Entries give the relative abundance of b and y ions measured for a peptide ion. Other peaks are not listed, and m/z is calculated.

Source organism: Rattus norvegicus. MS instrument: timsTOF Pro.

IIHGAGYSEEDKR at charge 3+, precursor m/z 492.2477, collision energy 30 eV
209.624 633 y3²⁺
303.214 698 y2
364.234 360 b3
382.183 615 y6²⁺
418.241 355 y3
421.256 301 b4
492.225 538 y8²⁺
492.293 266 b5
527.744 828 y9²⁺
547.283 999 y4
549.314 620 b6
556.254 573 y10²⁺
586.765 278 b11²⁺
624.784 963 y11²⁺
676.326 963 y5
681.326 497 y12²⁺
712.378 567 b7
763.358 703 y6
799.410 431 b8
926.421 384 y7
928.452 307 b9
983.443 325 y8
1054.480 633 y9
1111.501 414 y10
1172.522 189 b11

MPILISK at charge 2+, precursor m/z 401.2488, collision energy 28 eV
234.145 162 y2
342.185 461 b3
347.229 999 y3
460.313 538 y4
568.353 466 b5
573.397 295 y5
670.450 490 y6

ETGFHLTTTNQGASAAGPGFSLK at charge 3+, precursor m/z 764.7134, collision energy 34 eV
324.689 357 y6²⁺
347.229 514 y3
353.200 371 y7²⁺
494.297 414 y4
595.812 442 y13²⁺
615.791 635 b11²⁺
644.302 485 b12²⁺
648.372 442 y6
652.833 649 y14²⁺
679.820 628 b13²⁺
705.393 171 y7
776.430 742 y8
847.467 999 y9
934.499 271 y10
973.456 371 b20²⁺
988.473 549 b9
1005.536 278 y11
1062.558 157 y12
1073.514 157 b22²⁺
1102.516 357 b10
1190.616 278 y13
1230.575 136 b11